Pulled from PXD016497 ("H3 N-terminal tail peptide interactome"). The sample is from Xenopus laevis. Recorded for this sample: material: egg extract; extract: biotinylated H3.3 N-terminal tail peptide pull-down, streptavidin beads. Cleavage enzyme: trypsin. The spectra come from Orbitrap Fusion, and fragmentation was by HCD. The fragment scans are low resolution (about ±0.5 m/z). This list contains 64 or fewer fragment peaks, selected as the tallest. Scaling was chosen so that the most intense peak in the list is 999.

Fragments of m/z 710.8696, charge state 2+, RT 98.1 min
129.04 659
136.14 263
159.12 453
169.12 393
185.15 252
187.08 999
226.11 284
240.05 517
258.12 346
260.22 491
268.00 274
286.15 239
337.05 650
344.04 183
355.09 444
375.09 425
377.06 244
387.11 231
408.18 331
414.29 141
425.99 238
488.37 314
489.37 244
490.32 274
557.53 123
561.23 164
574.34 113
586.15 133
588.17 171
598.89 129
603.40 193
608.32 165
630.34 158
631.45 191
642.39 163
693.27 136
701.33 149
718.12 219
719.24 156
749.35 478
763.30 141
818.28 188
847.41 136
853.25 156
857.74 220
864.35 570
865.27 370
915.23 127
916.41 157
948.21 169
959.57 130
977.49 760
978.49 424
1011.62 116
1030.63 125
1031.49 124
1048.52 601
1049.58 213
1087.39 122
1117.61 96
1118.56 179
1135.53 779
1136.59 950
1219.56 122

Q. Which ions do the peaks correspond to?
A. 260.22 y2 | 375.09 y3 | 488.37 y4 | 749.35 y6 | 864.35 y7 | 977.49 y8 | 1048.52 y9 | 1135.53 y10 | 187.08 b2 | 286.15 b3 | 847.41 y7-NH3 | 959.57 y8-H2O | 1117.61 y10-H2O | 1118.56 y10-NH3 | 169.12 b2-H2O | 268.00 b3-H2O | 355.09 b4-H2O | 915.23 b9-H2O | 916.41 b9-NH3 | 159.12 a2 | 258.12 a3 | 865.27 y7 isotope | 978.49 y8 isotope | 1049.58 y9 isotope

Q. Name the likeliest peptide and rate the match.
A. EGVSALDNFLDKL, probability 0.99

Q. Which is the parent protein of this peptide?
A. Elongation factor 2 (eef2.1.L, Q7ZXP8), residues 846 to 858.

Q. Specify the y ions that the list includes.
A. y2, y3, y4, y6, y7, y8, y9 and y10.